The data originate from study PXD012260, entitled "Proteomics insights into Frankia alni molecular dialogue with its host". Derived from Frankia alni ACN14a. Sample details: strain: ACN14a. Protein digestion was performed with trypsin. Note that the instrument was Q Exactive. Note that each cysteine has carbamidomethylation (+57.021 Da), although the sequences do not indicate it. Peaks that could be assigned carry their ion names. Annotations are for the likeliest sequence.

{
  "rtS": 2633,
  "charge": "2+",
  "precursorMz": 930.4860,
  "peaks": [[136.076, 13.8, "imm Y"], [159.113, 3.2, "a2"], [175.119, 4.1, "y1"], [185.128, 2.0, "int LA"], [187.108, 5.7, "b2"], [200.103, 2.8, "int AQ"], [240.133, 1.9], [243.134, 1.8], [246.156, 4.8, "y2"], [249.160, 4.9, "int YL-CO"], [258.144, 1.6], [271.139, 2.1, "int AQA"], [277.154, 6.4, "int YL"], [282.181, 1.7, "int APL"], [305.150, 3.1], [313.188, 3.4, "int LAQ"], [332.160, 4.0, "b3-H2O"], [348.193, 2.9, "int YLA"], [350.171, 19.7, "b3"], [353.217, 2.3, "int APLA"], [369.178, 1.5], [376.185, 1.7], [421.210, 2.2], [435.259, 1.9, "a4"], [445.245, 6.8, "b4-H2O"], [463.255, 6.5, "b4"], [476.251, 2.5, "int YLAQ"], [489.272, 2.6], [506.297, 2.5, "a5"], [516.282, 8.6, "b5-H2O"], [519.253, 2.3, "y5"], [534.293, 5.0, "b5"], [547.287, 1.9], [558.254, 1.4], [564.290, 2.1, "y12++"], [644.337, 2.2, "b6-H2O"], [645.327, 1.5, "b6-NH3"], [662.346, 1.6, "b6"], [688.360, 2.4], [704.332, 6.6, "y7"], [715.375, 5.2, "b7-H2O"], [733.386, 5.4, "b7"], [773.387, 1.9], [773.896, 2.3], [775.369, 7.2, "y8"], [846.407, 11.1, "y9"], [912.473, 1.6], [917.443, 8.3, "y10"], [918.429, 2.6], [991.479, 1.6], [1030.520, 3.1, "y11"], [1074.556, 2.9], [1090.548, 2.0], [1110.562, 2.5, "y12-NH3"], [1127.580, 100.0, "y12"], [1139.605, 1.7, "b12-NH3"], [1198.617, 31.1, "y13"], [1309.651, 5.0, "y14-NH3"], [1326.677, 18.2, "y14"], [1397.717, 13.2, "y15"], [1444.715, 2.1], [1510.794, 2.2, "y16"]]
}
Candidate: SVYLAQAPLAAAGQSGEAR
Reliability: very high
Modified residues: none
Molecular formula: C80H130N24O27
Theoretical neutral mass: 1858.9537 Da
Matched intensity: 90%
Bond coverage: 14 of 18
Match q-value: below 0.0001
Taxon: Frankia alni
Order not shown by the fragments: S1-V2, G13-Q14, S15-E17